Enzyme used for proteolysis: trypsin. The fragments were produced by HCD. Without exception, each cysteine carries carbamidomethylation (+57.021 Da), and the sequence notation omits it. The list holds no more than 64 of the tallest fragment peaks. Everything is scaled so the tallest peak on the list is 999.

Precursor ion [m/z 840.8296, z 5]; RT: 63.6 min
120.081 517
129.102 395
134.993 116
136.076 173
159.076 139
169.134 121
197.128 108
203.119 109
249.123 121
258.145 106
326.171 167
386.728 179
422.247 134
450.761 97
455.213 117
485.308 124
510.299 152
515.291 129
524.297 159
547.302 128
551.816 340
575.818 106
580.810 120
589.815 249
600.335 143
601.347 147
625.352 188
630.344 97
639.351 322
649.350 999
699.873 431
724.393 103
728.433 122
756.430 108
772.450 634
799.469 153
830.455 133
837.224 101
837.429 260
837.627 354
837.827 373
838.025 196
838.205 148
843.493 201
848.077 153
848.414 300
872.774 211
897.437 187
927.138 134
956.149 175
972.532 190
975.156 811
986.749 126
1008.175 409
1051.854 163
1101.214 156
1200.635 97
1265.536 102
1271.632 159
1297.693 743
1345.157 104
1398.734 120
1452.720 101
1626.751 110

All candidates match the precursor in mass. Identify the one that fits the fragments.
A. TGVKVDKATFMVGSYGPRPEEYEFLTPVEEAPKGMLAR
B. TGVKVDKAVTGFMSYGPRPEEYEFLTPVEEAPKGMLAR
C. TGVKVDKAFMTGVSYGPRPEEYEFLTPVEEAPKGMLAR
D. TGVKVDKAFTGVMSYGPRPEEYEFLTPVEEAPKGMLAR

Option A.

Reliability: confident
Matched peaks: 120.081 = Imm-F; 136.076 = Imm-Y; 159.076 = b(2); 169.134 = int. PV-CO; 197.128 = int. PV; 249.123 = int. TF; 258.145 = b(3); 326.171 = int. PVE; 386.728 = y(7)++; 422.247 = y(8)++; 450.761 = b(9)++; 455.213 = int. PVEE; 485.308 = b(5); 515.291 = b(10)-H2O++; 524.297 = b(10)++; 547.302 = y(5); 580.810 = b(11)-H2O++; 589.815 = b(11)++; 600.335 = b(6); 630.344 = b(12)-H2O++; 639.351 = b(12)++; 649.350 = y(12)++; 699.873 = y(13)++; 728.433 = b(7); 772.450 = y(7); 799.469 = b(8); 837.224 = precursor-H2O^5; 837.429 = precursor-NH3^5; 837.627 = precursor-NH3^5 13C; 837.827 = precursor-NH3^5 13C2; 838.025 = precursor-NH3^5 13C3; 843.493 = y(8); 848.077 = b(23)+++; 848.414 = b(23)+++ 13C; 872.774 = y(23)+++; 927.138 = y(24)+++; 956.149 = y(25)+++; 972.532 = y(9); 975.156 = y(26)+++; 1008.175 = y(27)+++; 1051.854 = y(28)+++; 1200.635 = y(11); 1271.632 = b(23)++; 1297.693 = y(12); 1345.157 = b(24)++; 1398.734 = y(13)